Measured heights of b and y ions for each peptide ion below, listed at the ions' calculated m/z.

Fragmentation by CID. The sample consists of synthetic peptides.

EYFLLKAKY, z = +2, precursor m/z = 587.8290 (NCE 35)
993.577 (25) (b8)
882.545 (62) (y7)
865.482 (18) (b7)
794.445 (3) (b6)
735.476 (54) (y6)
666.350 (13) (b5)
622.392 (87) (y5)
553.266 (11) (b4)
523.308 (30) (y8++)
509.308 (92) (y4)
497.292 (38) (b8++)
441.776 (100) (y7++)
440.182 (21) (b3)
433.245 (3) (b7++)
381.213 (26) (y3)
368.242 (6) (y6++)
311.700 (5) (y5++)
310.176 (15) (y2)
293.113 (25) (b2)
182.081 (13) (y1)

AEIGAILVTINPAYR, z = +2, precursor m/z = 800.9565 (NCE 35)
1426.794 (2) (b14)
1287.742 (3) (y12)
1263.731 (2) (b13)
1159.683 (14) (y10)
1095.641 (17) (b11)
1046.599 (49) (y9)
981.598 (16) (b10)
933.515 (58) (y8)
868.514 (32) (b9)
834.447 (89) (y7)
767.466 (49) (b8)
765.438 (2) (y14++)
733.399 (63) (y6)
700.917 (4) (y13++)
668.398 (29) (b7)
620.315 (100) (y5)
555.314 (23) (b6)
506.272 (42) (y4)
442.230 (8) (b5)
338.182 (3) (y2)
314.171 (1) (b3)

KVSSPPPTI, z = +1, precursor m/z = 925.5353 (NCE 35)
794.441 (10) (b8)
611.340 (5) (y6)
596.340 (2) (b6)
524.308 (100) (y5)
499.287 (3) (b5)
427.255 (33) (y4)
330.202 (7) (y3)

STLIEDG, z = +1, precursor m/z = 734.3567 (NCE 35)
659.325 (100) (b6)
546.277 (20) (y5)
544.298 (76) (b5)
433.193 (16) (y4)
415.255 (62) (b4)
320.109 (4) (y3)
302.171 (22) (b3)

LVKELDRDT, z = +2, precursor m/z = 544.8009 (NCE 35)
975.511 (2) (y8)
969.536 (3) (b8)
876.442 (21) (y7)
854.509 (2) (b7)
748.347 (45) (y6)
698.408 (10) (b6)
619.305 (20) (y5)
583.381 (4) (b5)
506.221 (14) (y4)
488.259 (21) (y8++)
485.272 (45) (b8++)
470.297 (24) (b4)
438.725 (100) (y7++)
427.758 (7) (b7++)
391.194 (14) (y3)
341.255 (6) (b3)
310.156 (6) (y5++)
253.614 (1) (y4++)
235.092 (7) (y2)
213.160 (5) (b2)

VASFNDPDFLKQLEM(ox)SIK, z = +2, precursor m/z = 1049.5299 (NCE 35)
1693.847 (2) (y14)
1604.796 (10) (b14)
1579.804 (5) (y13)
1475.753 (5) (b13)
1464.777 (100) (y12)
1362.669 (5) (b12)
1252.697 (20) (y10)
1234.610 (2) (b11)
1106.515 (10) (b10)
1105.629 (7) (y9)
999.996 (5) (y17++)
993.431 (7) (b9)
992.544 (15) (y8)
976.477 (2) (b17++)
964.477 (29) (y16++)
920.961 (7) (y15++)
864.450 (12) (y7)
847.427 (12) (y14++)
846.363 (12) (b8)
790.405 (2) (y13++)
736.391 (7) (y6)
732.892 (37) (y12++)
634.283 (24) (b6)
623.307 (5) (y5)
494.264 (5) (y4)

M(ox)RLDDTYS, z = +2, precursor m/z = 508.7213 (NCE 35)
911.393 (22) (b7)
748.329 (30) (b6)
713.299 (1) (y6)
647.282 (6) (b5)
532.255 (2) (b4)
485.188 (8) (y4)
456.200 (100) (b7++)
435.204 (2) (y7++)
417.228 (2) (b3)
374.668 (2) (b6++)
370.161 (2) (y3)
304.144 (1) (b2)
269.113 (11) (y2)

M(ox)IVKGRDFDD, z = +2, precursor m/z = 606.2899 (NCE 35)
963.508 (2) (b8)
951.453 (34) (y8)
852.385 (29) (y7)
816.440 (11) (b7)
724.290 (40) (y6)
701.413 (3) (b6)
667.268 (2) (y5)
545.312 (2) (b5)
539.771 (100) (b9++)
532.772 (4) (y9++)
511.167 (2) (y4)
488.290 (4) (b4)
482.258 (10) (b8++)
476.230 (14) (y8++)
426.696 (7) (y7++)
408.723 (12) (b7++)
396.140 (5) (y3)
360.195 (18) (b3)
261.127 (11) (b2)
249.072 (2) (y2)

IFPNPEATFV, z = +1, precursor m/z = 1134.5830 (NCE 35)
1021.499 (4) (y9)
1017.504 (38) (b9)
874.430 (100) (y8)
870.436 (19) (b8)
769.388 (19) (b7)
698.351 (3) (b6)
663.335 (32) (y6)
472.255 (1) (b4)